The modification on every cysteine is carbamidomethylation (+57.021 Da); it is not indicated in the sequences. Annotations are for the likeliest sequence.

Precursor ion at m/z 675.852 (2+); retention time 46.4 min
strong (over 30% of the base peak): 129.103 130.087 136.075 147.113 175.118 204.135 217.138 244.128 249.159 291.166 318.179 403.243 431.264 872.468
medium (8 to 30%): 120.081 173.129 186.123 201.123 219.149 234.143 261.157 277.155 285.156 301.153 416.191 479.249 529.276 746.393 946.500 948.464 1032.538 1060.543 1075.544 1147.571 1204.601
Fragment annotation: y1 +K = 147.113, y2 +G = 204.135, y3 +S = 291.166, y5 +ST = 479.249, y10 = 948.464, b3 +VFR = 403.243, b8 = 872.468, b10 +ST = 1060.543, b11 +S = 1147.571, b12 +G = 1204.601, y1-H2O = 129.103, y1-NH3 = 130.087, y2-H2O = 186.123, a2 = 219.149, Imm-F = 120.081
Assignment: VFRPGLSDSTSGK
P(correct): 90%
Alternatives: none in contention
Molecular formula: C58H95N17O20; Calculated mass: 1349.6939 Da; Bonds covered: 5 of 12; Taxon: Rattus norvegicus

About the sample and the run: Sample origin: Rattus norvegicus. Conditions of this sample: material: neonatal cardiomyocyte and sympathetic neuron co-culture cells; treatment: co-culture with sympathetic stellate neurons. Peptides were produced with trypsin as the protease. Tandem mass spectra were obtained on Q Exactive.